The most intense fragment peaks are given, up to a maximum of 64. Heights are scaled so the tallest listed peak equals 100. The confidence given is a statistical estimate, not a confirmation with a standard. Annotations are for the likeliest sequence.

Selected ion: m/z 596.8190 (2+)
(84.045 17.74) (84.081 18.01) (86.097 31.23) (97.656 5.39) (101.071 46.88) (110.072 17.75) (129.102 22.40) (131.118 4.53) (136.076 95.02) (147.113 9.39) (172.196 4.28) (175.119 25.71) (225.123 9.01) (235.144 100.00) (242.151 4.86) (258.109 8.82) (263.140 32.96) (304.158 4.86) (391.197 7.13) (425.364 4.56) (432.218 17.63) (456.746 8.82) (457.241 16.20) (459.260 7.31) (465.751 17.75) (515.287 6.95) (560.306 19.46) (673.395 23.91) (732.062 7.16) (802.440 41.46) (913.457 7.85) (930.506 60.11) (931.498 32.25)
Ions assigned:
| m/z | ion |
|---|---|
| 175.119 | y1 |
| 304.158 | y2 |
| 432.218 | y3 |
| 560.306 | y4 |
| 673.395 | y5 |
| 802.440 | y6 |
| 930.506 | y7 |
| 465.751 | y7 2+ |
| 515.287 | y8 2+ |
| 263.140 | b2 |
| 391.197 | b3 |
| 913.457 | y7-NH3 |
| 456.746 | y7-H2O 2+ |
| 457.241 | y7-NH3 2+ |
| 235.144 | a2 |
| 258.109 | int. QE |
| 84.045 | imm(E-H2O) |
| 84.081 | imm(K-NH3) |
| 86.097 | imm(L/I) |
| 101.071 | imm(Q) |
| 136.076 | imm(Y) |
Likeliest peptide: YVQELKQER
Confidence in the match: 99%
Monoisotopic mass: 1191.6248 Da
Precursor error: -1.1 ppm
Matched intensity: 83%
Cleavages seen: 8 of 8
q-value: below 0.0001

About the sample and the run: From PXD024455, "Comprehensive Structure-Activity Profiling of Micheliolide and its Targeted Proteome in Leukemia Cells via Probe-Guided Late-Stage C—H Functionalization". Source species: Homo sapiens. Proteins were digested with trypsin. Acquired on Q Exactive Plus with HCD.